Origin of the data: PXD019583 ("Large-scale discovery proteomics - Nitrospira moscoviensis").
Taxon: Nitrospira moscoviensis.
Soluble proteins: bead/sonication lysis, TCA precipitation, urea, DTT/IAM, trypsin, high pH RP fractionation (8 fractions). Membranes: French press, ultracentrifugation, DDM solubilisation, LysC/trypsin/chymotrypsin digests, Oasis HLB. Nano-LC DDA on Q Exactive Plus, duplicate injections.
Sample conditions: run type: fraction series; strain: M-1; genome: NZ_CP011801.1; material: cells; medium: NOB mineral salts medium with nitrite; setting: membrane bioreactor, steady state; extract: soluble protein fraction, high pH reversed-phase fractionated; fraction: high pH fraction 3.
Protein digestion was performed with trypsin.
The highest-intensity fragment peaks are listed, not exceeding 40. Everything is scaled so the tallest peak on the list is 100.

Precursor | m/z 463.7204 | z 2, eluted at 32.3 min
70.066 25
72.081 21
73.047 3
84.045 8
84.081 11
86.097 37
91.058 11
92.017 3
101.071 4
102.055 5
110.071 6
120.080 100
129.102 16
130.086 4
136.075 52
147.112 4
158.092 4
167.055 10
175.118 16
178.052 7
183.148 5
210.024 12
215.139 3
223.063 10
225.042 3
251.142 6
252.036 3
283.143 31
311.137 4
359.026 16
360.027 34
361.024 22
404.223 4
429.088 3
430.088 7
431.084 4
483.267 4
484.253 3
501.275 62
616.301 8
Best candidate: FYDPTAGR
Confidence: 0.99
Next best: n/a
Share of listed intensity explained: 54%
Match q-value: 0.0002
Neutral mass: 925.426 Da
Identified fragments: 70.066 [imm. P], 120.080 [imm. F], 136.075 [imm. Y], 158.092 [y1-NH3], 175.118 [y1], 251.142 [y5 2+], 283.143 [a2], 311.137 [b2], 404.223 [y4], 483.267 [y5-H2O], 484.253 [y5-NH3], 501.275 [y5], 616.301 [y6]